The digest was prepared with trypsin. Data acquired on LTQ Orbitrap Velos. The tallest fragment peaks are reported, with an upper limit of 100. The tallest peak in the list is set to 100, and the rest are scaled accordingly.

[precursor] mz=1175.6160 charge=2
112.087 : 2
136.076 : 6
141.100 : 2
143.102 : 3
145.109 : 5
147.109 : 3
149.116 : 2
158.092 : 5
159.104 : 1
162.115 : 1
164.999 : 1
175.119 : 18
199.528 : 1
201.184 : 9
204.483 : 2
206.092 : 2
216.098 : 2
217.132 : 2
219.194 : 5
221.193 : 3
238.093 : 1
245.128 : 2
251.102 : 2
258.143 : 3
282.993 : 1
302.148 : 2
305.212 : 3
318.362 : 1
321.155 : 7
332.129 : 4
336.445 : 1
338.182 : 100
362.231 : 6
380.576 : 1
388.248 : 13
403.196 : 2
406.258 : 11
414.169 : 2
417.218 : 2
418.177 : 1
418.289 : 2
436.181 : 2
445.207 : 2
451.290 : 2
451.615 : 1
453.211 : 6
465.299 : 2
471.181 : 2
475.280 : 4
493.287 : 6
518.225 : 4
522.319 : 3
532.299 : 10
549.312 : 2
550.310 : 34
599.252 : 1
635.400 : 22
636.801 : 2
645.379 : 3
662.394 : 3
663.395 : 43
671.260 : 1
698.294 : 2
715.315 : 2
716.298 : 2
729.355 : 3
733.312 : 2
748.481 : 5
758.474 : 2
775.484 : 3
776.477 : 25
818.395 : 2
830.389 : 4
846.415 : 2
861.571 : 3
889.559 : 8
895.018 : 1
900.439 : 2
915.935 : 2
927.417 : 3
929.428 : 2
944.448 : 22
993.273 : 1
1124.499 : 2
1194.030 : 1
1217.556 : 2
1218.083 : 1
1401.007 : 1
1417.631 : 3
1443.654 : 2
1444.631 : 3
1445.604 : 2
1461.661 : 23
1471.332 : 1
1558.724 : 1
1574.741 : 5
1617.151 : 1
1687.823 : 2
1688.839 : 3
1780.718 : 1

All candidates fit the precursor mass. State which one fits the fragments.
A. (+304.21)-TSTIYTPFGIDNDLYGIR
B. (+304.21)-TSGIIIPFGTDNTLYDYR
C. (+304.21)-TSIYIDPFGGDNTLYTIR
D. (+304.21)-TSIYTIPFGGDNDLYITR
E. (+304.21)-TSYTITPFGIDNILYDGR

Select B ((+304.21)-TSGIIIPFGTDNTLYDYR). Ion types: b and y; matched: 3 for A, 16 for B, 3 for C, 3 for D and 3 for E.

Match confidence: secure, 99%
Peaks accounted for: 112.087: immonium R-17; 136.076: immonium Y; 158.092: y1-17; 175.119: y1; 216.098: internal NT; 217.132: internal PF-28; 245.128: internal PF; 258.143: internal SGI; 302.148: internal PFG; 305.212: intact tag; 321.155: y2-17; 338.182: y2; 403.196: internal PFGT; 406.258: b1; 436.181: y3-17; 453.211: y3; 465.299: a2; 475.280: b2-18; 493.287: b2; 518.225: internal PFGTD; 522.319: a3; 532.299: b3-18; 550.310: b3; 599.252: y4-17; 635.400: a4; 645.379: b4-18; 663.395: b4; 729.355: y5; 748.481: a5; 758.474: b5-18; 776.477: b5; 830.389: y6; 861.571: a6; 889.559: b6; 927.417: y7-17; 944.448: y7; 1217.556: y10; 1443.654: y12-18; 1444.631: y12-17; 1461.661: y12; 1574.741: y13; 1687.823: y14; 1688.839: y14 isotope